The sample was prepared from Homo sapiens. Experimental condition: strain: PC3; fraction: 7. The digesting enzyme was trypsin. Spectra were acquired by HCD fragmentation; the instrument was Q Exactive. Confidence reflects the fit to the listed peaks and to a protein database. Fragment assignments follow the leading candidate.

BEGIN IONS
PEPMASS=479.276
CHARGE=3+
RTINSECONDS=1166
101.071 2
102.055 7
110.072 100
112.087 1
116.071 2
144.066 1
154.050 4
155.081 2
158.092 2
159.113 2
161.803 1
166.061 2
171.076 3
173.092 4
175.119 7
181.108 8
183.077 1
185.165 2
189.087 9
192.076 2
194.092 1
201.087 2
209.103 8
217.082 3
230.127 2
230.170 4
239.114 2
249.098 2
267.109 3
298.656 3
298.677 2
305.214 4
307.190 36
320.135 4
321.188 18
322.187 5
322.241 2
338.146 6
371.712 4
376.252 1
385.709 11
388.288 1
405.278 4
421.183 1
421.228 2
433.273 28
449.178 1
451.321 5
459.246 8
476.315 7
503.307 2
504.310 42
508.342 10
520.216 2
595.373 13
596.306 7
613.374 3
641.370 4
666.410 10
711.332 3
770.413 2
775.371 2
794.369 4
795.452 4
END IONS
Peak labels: {"451.321": "y1", "508.342": "y2", "595.373": "y3", "666.410": "y4", "795.452": "y5", "433.273": "b1", "504.310": "b2", "641.370": "b3", "321.188": "b3++", "770.413": "b4", "385.709": "b4++", "421.228": "b5++", "405.278": "a1", "476.315": "a2", "613.374": "a3", "173.092": "int EA-CO", "181.108": "int AH-CO", "183.077": "int EA-H2O", "201.087": "int EA", "209.103": "int AH", "239.114": "int HE-CO", "249.098": "int HE-H2O", "267.109": "int HE", "320.135": "int AHE-H2O", "338.146": "int AHE", "101.071": "imm(Q)", "102.055": "imm(E)", "110.072": "imm(H)", "305.214": "intact tag"}
Candidates, best first:
1. (+304.21)-QAHEASGK(+304.21) (confidence 0.99)
PTMs: a TMTpro tag on the N-terminus and a TMTpro tag on K8
Formula: C49[13C]14H104N14[15N]4O19
Share of listed intensity explained: 70%
Backbone bonds with an ion: 7 of 7
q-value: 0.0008
Source protein: Argininosuccinate lyase (ASL, P04424)
Residues: 386-393
Order taken from the database: none